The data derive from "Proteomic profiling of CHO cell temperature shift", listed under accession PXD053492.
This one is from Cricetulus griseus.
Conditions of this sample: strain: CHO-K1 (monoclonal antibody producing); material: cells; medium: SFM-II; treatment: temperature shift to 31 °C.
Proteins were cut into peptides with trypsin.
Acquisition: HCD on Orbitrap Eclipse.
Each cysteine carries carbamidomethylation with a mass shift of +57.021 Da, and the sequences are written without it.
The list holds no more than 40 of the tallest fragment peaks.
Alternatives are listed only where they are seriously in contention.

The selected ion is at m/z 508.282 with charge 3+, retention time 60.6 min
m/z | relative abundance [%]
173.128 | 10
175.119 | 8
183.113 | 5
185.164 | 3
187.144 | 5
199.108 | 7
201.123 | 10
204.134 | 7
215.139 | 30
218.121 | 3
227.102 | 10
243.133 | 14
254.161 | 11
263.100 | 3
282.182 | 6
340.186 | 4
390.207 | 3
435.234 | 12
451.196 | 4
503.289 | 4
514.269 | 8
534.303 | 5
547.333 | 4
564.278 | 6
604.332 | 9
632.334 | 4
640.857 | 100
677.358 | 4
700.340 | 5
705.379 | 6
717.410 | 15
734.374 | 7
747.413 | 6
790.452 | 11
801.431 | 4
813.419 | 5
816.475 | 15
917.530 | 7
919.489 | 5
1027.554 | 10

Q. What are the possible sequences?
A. LEPRPPVAEVPYR
Conf.: 0.99

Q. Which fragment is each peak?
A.
mz,ion
175.119,y1
435.234,y3
218.121,y3++
534.303,y4
734.374,y6
1027.554,y9
640.857,y11++
705.379,y12++
243.133,b2
340.186,b3
215.139,a2
199.108,internal EP-CO
227.102,internal EP
254.161,internal PR
547.333,internal PRPPV
Likely co-fragmented peptide: VTVLTLQDK (2+), giving b2 201.123, y5 604.332, y6 717.410, y7 816.475, y8 917.530